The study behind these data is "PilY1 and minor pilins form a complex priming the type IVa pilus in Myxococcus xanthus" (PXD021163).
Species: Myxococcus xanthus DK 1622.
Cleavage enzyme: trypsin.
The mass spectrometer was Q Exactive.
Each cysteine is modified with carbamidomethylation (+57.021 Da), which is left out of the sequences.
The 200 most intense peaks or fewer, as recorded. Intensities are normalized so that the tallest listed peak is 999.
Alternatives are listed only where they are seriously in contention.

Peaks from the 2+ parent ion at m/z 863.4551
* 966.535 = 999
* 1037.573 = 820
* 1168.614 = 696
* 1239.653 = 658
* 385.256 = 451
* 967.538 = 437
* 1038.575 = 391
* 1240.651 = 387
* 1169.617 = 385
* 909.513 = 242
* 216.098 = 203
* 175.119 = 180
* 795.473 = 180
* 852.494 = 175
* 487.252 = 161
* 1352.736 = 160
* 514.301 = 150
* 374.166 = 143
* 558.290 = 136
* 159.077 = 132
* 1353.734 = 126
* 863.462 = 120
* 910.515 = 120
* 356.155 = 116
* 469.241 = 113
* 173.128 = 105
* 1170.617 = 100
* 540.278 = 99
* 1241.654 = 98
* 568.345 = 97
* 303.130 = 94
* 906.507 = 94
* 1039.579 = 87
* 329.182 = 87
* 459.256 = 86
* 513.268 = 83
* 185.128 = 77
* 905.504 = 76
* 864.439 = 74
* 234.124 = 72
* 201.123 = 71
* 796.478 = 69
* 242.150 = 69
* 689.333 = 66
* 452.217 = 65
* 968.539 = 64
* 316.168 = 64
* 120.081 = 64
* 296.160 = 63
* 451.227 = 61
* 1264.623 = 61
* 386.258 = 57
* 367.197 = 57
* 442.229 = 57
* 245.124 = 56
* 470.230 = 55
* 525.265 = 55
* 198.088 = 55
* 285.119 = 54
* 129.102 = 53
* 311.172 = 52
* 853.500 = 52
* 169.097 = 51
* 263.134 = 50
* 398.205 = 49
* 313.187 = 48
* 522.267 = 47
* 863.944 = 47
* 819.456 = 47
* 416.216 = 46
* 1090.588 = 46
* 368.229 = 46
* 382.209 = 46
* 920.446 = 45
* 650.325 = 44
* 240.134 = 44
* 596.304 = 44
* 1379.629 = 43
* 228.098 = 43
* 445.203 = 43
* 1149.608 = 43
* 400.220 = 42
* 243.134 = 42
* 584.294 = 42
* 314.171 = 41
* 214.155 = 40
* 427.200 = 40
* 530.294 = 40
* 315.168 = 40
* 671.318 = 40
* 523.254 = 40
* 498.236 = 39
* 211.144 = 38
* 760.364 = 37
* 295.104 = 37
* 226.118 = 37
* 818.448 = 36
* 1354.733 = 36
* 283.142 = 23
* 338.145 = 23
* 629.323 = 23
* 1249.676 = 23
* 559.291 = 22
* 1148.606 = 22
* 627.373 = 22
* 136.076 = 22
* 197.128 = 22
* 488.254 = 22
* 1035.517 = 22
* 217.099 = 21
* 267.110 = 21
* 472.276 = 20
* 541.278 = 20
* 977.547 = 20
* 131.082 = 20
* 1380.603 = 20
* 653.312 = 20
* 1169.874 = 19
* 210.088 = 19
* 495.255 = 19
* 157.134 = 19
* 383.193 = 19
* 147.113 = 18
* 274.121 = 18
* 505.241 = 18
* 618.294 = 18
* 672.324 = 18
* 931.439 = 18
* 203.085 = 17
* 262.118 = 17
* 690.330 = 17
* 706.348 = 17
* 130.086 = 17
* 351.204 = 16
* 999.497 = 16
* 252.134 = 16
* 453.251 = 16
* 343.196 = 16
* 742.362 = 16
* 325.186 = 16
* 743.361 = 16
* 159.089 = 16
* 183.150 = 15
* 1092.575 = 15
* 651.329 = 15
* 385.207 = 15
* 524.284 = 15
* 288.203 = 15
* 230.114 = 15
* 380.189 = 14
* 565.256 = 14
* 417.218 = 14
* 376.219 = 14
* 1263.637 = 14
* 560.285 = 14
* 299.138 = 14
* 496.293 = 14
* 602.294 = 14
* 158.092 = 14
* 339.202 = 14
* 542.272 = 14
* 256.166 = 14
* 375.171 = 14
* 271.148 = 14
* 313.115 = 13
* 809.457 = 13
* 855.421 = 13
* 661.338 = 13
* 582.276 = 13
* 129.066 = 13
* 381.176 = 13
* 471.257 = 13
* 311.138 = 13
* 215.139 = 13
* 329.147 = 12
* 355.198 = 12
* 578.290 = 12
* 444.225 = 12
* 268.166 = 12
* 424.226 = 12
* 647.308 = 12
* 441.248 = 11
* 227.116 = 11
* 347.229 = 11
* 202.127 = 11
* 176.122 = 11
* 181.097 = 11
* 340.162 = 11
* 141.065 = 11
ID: ASSQLAMAGGGPALEPLR [secure]
Modifications: none
Elemental formula: C73H124N22O24S
Calculated mass: 1724.8880 Da
Precursor error: +4.5 ppm
Explained intensity: 76%
Protein match: histidine kinase (cheA4, Q1D8X0)
Taxon: Myxococcus xanthus
Residues whose order the peaks leave open: A1-S2, S3-Q4, P12-L14
Fragment annotation: 129.066: int(AG), 131.082: a2, 141.065: b2-18, 157.134: int(LA-28), 158.092: y1-17, 159.077: b2, 169.097: int(PA), 175.119: y1, 176.122: y1 iso1, 183.150: int(PL-28), 185.128: int(LA), 198.088: int(SQ-18), 203.085: int(AM), 211.144: int(PL), 214.155: int(QL-28), 215.139: int(LE-28), 216.098: int(SQ), 217.099: int(SQ) iso1, 226.118: int(GPA), 228.098: b3-18, 242.150: int(QL), 243.134: int(LE), 274.121: int(AMA), 283.142: int(GGPA), 285.119: int(SSQ-18), 288.203: y2, 296.160: int(ALE-18), 303.130: int(SSQ), 311.172: int(SQL-18), 313.187: int(QLA), 314.171: int(ALE), 316.168: int(LAM), 329.182: int(SQL), 339.202: int(GPAL), 356.155: b4-18, 368.229: y3-17, 374.166: b4, 375.171: b4 iso1, 385.256: y3, 386.258: y3 iso1, 400.220: int(SQLA), 416.216: int(SSQL), 417.218: int(SSQL) iso1, 444.225: int(QLAM), 459.256: a5, 469.241: b5-18, 470.230: b5-17, 487.252: b5, 488.254: b5 iso1, 496.293: y4-18, 514.301: y4, 530.294: a6, 540.278: b6-18, 541.278: b6-18 iso1, 558.290: b6, 559.291: b6 iso1, 661.338: a7, 671.318: b7-18, 672.324: b7-18 iso1, 689.333: b7, 690.330: b7 iso1, 742.362: b8-18, 743.361: b8-18 iso1, 760.364: b8, 795.473: y7, 796.478: y7 iso1, 852.494: y8, 853.500: y8 iso1, 909.513: y9, 910.515: y9 iso1, 931.439: b11, 966.535: y10, 967.538: y10 iso1, 968.539: y10 iso2, 1037.573: y11, 1038.575: y11 iso1, 1039.579: y11 iso2, 1168.614: y12, 1169.617: y12 iso1, 1170.617: y12 iso2, 1239.653: y13, 1240.651: y13 iso1, 1241.654: y13 iso2, 1352.736: y14, 1353.734: y14 iso1, 1354.733: y14 iso2